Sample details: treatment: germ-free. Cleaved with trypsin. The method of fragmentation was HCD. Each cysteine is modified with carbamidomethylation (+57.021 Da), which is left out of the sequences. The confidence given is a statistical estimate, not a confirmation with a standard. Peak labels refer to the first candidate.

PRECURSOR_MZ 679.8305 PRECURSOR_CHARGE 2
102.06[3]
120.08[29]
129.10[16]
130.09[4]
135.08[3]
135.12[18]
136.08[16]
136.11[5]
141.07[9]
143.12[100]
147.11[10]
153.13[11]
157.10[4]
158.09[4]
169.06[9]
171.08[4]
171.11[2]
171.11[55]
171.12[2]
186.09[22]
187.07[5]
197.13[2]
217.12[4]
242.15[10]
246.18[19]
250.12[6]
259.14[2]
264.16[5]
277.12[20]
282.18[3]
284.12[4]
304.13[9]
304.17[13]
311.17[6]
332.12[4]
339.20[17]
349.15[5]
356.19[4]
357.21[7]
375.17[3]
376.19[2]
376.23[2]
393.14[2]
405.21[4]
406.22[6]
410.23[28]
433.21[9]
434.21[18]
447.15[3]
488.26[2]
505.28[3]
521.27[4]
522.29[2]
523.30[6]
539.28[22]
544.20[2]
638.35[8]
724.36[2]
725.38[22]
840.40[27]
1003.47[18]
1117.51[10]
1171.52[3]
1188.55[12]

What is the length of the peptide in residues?
A total of 13 residues.

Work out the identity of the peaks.
102.06 (imm E), 135.12 (y1-18), 136.08 (imm Y), 136.11 (y1-17), 143.12 (a2), 153.13 (y1), 158.09 (int. AN-28), 169.06 (int. GE-18), 171.11 (b2), 186.09 (int. AN), 187.07 (int. GE), 242.15 (b3), 264.16 (y2-18), 282.18 (y2), 339.20 (y3), 349.15 (int. ANY), 356.19 (b4), 393.14 (int. NYD), 410.23 (y4), 521.27 (y5-18), 539.28 (y5), 638.35 (y6), 725.38 (y7), 840.40 (y8), 1003.47 (y9), 1117.51 (y10), 1171.52 (y11-17), 1188.55 (y11)

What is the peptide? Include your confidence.
AVANYDSVEAGEK(+6)
Estimated probability: 99%
Next best: none in contention